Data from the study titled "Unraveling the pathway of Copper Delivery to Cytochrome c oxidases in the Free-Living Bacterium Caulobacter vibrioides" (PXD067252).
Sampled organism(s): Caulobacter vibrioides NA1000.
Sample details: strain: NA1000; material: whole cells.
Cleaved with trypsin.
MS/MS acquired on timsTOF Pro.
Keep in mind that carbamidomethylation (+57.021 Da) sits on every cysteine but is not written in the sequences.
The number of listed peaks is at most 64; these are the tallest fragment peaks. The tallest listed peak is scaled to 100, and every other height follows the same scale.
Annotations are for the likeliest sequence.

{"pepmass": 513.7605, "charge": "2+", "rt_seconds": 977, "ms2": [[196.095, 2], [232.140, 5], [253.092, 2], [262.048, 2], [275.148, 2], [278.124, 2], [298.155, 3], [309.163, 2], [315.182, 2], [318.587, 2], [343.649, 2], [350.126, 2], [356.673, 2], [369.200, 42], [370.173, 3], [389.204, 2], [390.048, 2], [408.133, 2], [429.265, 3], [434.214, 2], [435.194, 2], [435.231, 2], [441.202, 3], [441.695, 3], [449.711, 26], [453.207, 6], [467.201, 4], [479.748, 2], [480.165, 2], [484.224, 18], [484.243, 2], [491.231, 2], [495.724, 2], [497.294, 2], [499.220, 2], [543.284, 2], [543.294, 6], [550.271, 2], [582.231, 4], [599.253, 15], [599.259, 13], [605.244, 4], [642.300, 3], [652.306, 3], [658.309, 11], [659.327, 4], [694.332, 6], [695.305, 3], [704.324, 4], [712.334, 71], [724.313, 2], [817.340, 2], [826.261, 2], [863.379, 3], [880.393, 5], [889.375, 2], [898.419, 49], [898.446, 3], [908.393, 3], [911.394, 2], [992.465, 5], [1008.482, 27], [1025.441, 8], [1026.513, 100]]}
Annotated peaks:
232.14,y2
369.20,y3
484.22,y4
599.25,y5
712.33,y6
356.67,y6++
898.42,y7
449.71,y7++
315.18,b2
543.29,b4
658.31,b5
467.20,y4-NH3
582.23,y5-NH3
694.33,y6-H2O
695.31,y6-NH3
880.39,y7-H2O
441.20,y7-NH3++
298.16,b2-NH3
1026.51,p
253.09,int. DH
First choice: KWLDDHGR (confident)
Mods: none
Matched intensity: 72%
Bonds covered: 6 of 7
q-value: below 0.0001
Taxon: Caulobacter vibrioides